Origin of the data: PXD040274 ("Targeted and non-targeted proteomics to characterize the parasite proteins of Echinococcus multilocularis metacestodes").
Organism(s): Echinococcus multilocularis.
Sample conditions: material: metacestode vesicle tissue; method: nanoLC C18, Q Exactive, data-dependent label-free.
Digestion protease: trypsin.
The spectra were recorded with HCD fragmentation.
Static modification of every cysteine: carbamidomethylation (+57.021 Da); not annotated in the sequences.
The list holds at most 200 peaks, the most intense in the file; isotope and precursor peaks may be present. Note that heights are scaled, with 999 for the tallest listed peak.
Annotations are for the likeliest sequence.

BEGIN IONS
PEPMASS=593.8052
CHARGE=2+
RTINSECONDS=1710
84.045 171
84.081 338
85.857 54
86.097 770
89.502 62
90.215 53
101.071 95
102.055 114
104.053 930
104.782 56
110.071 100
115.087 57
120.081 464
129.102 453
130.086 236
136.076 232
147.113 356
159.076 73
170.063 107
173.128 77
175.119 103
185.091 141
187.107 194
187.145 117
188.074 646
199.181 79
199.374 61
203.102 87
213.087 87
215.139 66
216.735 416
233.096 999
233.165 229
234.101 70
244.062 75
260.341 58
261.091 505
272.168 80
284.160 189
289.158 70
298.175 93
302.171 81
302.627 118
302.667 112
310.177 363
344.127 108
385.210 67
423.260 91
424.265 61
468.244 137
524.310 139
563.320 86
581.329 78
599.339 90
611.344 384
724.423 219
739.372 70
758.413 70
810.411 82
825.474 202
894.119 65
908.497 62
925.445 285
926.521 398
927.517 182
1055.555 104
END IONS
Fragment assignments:
84.045,imm(E-H2O)
84.081,imm(K-NH3)
86.097,imm(L/I)
102.055,imm(E)
104.053,imm(M)
129.102,y(1)-H2O+
130.086,y(1)-NH3+
136.076,imm(Y)
147.113,y(1)+
185.091,internal-TT-H2O
187.145,internal-TL-CO
203.102,internal-TT
215.139,internal-TL
233.096,a(2)+
234.101,a(2)+ isotope
261.091,b(2)+
284.160,internal-TLS-H2O
302.171,internal-TLS
310.177,y(2)+
344.127,b(3)-H2O+
423.260,y(3)+
524.310,y(4)+
611.344,y(5)+
724.423,y(6)+
825.474,y(7)+
926.521,y(8)+
927.517,y(8)+ isotope
1055.555,y(9)+
Best match: METTLSTLYK [near certain, 99%]
Modifications: none
Chemical formula: C52H87N11O18S
Calculated monoisotopic mass: 1185.5951 Da
Precursor error: +0.6 ppm
Source protein: Pyruvate dehydrogenase E1 component subunit alpha (A0A068Y8I5)
Measured neutral mass: 1185.596 Da